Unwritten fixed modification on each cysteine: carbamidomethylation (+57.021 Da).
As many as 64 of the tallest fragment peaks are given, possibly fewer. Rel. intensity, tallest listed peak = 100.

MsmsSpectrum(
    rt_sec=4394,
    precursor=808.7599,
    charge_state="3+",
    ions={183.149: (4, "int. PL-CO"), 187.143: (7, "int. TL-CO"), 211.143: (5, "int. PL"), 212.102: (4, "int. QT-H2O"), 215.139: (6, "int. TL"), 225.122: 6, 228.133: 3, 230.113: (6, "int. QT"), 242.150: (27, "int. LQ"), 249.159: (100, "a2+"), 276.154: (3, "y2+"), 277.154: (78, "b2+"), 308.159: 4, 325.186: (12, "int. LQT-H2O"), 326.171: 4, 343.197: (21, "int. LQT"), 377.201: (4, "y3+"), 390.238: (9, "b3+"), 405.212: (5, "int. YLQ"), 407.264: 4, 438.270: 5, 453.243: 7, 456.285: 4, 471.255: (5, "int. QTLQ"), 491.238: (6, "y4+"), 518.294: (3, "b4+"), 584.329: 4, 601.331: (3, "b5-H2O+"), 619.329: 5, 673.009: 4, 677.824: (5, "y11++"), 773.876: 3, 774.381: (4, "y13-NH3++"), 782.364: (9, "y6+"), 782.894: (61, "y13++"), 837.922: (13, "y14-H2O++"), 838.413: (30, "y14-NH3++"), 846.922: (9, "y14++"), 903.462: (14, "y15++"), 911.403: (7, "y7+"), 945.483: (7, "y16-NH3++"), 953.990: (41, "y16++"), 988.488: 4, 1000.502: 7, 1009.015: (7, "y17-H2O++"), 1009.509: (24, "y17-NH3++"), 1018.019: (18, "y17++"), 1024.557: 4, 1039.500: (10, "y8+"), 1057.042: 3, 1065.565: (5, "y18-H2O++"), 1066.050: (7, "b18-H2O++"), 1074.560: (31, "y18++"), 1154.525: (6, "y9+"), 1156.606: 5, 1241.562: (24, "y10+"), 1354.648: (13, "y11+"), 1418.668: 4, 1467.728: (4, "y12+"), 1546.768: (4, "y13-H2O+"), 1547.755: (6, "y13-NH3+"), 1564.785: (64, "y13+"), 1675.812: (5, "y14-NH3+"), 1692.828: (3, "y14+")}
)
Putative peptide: LYLQTLQPLLSDKEYQNTEK - 0.99
Modifications: none
Formula: C109H174N26O36
Intensity explained: 90%
Cleavages seen: 16 of 19
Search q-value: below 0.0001
Measured neutral mass: 2423.258 Da
Stretches of unproven order: L1-Y2, Y15-Q16, E19-K20

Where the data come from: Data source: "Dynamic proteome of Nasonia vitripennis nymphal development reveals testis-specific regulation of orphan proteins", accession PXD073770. The sample was sourced from Nasonia vitripennis. Enzyme used for proteolysis: trypsin. Recorded on Q Exactive HF.